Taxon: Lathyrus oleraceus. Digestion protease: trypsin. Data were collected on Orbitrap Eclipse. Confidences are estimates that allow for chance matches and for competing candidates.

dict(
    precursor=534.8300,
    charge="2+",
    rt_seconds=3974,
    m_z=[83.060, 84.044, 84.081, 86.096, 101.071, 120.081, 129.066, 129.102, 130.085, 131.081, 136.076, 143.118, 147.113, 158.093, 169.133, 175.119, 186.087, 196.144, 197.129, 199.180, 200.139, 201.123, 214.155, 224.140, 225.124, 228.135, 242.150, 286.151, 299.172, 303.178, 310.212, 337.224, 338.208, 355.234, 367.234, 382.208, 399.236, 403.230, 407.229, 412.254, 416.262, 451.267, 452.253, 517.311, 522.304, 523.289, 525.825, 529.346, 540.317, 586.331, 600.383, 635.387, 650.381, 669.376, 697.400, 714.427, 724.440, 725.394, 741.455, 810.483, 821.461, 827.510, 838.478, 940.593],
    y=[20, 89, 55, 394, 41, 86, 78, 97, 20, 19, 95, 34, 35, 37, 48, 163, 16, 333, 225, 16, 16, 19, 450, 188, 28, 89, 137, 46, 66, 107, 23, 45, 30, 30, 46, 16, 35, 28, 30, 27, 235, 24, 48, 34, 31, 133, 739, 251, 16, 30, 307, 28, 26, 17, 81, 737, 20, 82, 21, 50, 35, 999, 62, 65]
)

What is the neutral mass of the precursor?
The m/z less the proton mass (1.00728), all multiplied by 2, is 1067.645 Da.

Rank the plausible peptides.
QIINALLQR (prob. 99%)

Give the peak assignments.
175.119 = y1 | 303.178 = y2 | 416.262 = y3 | 529.346 = y4 | 600.383 = y5 | 714.427 = y6 | 827.510 = y7 | 940.593 = y8 | 242.150 = b2 | 355.234 = b3 | 540.317 = b5 | 158.093 = y1-NH3 | 286.151 = y2-NH3 | 399.236 = y3-NH3 | 697.400 = y6-NH3 | 810.483 = y7-NH3 | 224.140 = b2-H2O | 225.124 = b2-NH3 | 337.224 = b3-H2O | 338.208 = b3-NH3 | 451.267 = b4-H2O | 452.253 = b4-NH3 | 522.304 = b5-H2O | 523.289 = b5-NH3 | 635.387 = b6-H2O | 101.071 = a1 | 214.155 = a2 | 525.825 = p-H2O++ | 186.087 = internal-NA | 200.139 = internal-IN-CO | 228.135 = internal-IN | 299.172 = internal-INA | 412.254 = internal-IINA | 84.044 = imm. Q-NH3 | 86.096 = imm. L/I